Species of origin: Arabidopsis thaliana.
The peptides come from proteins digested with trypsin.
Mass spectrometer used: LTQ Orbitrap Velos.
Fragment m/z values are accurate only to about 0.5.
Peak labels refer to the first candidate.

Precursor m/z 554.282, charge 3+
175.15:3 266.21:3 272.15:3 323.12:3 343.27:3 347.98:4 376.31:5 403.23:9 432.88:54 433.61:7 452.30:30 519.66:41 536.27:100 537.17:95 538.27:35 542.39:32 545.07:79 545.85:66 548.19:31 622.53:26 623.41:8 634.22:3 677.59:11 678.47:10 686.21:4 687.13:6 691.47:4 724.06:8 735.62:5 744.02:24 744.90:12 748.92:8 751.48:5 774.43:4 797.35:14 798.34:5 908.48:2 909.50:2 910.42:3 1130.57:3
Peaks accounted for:
266.21  y4++
272.15  b3-H2O
347.98  y5++
376.31  y6++
403.23  y3
432.88  y7++
548.19  p-H2O+++
622.53  y10++
677.59  y11-H2O++
744.02  b13++ or y12++
751.48  y6
797.35  b7
798.34  b7 iso1
910.42  b8
1130.57  b10
Suggested sequence: SSDQHLELGYKVER
Probability: 99%
Modifications: none | Elemental formula: C71H113N21O25 | Intensity explained: 26% | Stretches of unproven order: S1-Q4, H5-E7, V12-R14